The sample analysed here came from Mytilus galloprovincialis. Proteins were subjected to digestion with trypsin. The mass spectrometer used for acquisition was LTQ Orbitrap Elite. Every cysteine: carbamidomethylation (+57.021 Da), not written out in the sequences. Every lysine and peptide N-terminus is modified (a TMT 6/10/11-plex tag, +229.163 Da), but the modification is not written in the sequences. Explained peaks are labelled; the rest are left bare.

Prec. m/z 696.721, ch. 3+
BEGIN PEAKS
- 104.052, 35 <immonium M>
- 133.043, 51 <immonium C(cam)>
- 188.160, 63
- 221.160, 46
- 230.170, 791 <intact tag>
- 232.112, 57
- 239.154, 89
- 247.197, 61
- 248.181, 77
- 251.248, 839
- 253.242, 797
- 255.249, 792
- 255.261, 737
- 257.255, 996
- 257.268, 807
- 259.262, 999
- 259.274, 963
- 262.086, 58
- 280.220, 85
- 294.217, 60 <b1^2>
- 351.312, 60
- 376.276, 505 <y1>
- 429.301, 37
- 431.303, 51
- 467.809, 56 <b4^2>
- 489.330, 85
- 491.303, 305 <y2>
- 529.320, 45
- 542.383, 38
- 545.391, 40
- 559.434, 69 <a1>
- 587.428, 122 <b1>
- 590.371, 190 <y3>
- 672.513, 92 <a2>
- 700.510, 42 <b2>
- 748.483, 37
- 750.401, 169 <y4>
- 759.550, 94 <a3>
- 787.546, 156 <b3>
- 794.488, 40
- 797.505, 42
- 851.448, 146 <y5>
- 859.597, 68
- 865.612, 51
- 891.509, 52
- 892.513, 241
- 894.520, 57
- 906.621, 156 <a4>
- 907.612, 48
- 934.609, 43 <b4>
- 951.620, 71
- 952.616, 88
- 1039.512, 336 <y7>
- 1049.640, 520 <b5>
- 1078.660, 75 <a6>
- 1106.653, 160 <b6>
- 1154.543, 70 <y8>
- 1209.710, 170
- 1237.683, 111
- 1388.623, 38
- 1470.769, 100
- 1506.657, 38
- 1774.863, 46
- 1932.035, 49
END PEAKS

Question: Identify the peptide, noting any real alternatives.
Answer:
#1 KLSFN(+0.98)GMTCVDK, probability 99%